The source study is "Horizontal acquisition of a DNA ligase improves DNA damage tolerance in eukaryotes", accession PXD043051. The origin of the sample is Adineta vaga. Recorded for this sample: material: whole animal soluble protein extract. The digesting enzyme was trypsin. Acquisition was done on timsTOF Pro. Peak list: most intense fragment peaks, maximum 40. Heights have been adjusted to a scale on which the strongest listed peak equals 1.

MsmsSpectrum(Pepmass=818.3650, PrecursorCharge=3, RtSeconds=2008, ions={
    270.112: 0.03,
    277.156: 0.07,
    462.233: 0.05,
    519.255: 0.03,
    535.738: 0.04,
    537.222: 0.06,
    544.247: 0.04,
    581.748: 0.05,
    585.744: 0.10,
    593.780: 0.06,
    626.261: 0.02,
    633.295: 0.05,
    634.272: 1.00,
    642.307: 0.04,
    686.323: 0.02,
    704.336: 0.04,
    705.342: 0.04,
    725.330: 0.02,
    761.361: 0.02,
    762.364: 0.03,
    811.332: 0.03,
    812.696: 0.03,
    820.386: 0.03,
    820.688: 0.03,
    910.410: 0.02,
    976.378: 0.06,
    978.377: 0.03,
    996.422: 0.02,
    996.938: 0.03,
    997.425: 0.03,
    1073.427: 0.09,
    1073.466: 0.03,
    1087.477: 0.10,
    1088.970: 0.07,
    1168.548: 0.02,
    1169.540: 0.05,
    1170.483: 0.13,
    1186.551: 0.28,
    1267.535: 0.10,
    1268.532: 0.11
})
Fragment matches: 976.378 y9, 1073.427 y10, 537.222 y10(2+), 1170.483 y11, 585.744 y11(2+), 1267.535 y12, 634.272 y12(2+), 996.422 y22(2+), 1088.970 y24(2+), 277.156 b2, 462.233 b4, 519.255 b5, 633.295 b7, 1087.477 b13, 1186.551 b14, 1168.548 b14-H2O, 812.696 prec-NH3(3+), 1268.532 y12 13C
Matches:
1) LYGQGGGPGGAGDVPPPPPHGHDDDS, probable, 90%
Modifications: none; Theoretical neutral mass: 2452.0680 Da; Backbone bonds with an ion: 9 of 25; Stretches of unproven order: L1-Y2, G3-Q4, P8-D13, P18-S26